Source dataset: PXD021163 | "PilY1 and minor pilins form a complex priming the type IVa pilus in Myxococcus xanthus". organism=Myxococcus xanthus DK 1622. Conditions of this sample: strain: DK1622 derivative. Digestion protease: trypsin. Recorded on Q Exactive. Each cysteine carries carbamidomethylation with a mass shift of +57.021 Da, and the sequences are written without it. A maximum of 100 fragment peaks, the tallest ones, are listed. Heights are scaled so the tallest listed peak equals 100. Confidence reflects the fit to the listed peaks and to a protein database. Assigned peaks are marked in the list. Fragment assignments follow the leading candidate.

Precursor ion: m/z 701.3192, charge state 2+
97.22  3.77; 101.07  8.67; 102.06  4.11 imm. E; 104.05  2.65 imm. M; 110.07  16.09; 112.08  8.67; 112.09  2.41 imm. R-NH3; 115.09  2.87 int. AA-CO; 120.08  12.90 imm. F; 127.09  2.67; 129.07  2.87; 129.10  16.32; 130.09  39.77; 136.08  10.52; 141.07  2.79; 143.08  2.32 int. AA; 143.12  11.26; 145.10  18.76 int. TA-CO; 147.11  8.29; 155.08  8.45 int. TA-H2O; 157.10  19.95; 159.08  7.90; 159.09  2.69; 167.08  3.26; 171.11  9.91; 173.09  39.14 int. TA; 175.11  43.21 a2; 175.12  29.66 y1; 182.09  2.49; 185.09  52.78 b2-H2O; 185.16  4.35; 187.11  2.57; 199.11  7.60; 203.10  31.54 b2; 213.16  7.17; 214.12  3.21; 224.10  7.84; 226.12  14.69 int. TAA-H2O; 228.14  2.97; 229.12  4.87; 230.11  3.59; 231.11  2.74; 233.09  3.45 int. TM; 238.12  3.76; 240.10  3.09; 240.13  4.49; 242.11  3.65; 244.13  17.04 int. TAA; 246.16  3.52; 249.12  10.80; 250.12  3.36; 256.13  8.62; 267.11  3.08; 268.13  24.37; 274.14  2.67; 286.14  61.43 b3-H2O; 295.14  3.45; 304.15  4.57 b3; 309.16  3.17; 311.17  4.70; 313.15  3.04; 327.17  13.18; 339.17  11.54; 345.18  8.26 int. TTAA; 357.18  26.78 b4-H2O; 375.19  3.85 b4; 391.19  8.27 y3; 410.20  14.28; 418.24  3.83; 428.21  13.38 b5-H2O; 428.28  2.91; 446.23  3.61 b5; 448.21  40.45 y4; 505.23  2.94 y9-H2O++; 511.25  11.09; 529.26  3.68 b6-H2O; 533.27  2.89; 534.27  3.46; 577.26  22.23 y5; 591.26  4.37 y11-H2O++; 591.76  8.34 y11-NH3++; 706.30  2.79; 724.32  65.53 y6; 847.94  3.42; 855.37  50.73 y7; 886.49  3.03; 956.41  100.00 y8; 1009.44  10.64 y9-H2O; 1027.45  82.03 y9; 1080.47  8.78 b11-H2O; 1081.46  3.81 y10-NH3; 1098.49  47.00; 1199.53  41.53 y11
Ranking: {"TTTAATMFEGSER": "99%"}
Modified residues: none; Molecular formula: C57H92N16O23S; Calculated mass: 1400.6242 Da; Bonds covered: 10 of 12; Protein's organism: Myxococcus xanthus; Measured neutral mass: 1400.624 Da